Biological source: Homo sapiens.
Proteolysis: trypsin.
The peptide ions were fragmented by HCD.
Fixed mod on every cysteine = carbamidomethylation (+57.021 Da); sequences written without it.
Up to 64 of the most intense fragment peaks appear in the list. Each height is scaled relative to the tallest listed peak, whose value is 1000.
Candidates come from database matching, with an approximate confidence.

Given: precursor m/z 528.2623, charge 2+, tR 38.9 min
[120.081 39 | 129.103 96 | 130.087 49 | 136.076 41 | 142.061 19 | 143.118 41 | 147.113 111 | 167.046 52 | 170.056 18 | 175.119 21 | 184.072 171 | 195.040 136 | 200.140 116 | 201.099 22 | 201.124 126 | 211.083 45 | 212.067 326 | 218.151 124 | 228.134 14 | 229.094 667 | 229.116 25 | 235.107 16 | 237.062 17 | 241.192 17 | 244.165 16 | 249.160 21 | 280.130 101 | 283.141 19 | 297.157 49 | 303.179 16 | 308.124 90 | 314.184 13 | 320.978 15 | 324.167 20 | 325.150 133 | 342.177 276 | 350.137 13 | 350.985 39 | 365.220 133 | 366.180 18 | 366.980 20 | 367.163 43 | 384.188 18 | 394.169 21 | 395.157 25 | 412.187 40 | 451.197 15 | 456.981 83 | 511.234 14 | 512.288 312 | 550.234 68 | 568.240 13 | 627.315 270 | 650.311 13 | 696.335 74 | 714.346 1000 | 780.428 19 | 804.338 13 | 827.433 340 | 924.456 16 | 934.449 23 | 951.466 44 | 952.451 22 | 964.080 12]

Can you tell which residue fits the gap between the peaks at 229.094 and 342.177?
Subtraction gives 113.083, which matches the residue mass of leucine or isoleucine (L/I) (113.084).

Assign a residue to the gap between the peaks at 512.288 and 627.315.
Measured gap 115.027 versus residue mass 115.027: a match to asparagine (N) with deamidation.

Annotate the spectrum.
- 147.113: y1 +K
- 218.151: y2 +A
- 365.220: y3 +F
- 512.288: y4 +F
- 627.315: y5 +N(deam)
- 714.346: y6 +S
- 827.433: y7 +I
- 229.094: b2 +NN
- 342.177: b3 +I
- 129.103: y1-H2O
- 130.087: y1-NH3
- 200.140: y2-H2O
- 201.124: y2-NH3
- 696.335: y6-H2O
- 924.456: y8-NH3
- 211.083: b2-H2O
- 212.067: b2-NH3
- 324.167: b3-H2O
- 325.150: b3-NH3
- 412.187: b4-NH3
- 201.099: a2
- 314.184: a3
- 228.134: internal NI
- 350.137: internal SN(deam)F
- 366.180: internal FFA
- 120.081: F immonium

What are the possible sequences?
{"NNISN(deam)FFAK": "99%"}

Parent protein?
Sentrin-specific protease 6 (SENP6, Q9GZR1), residues 574 to 582.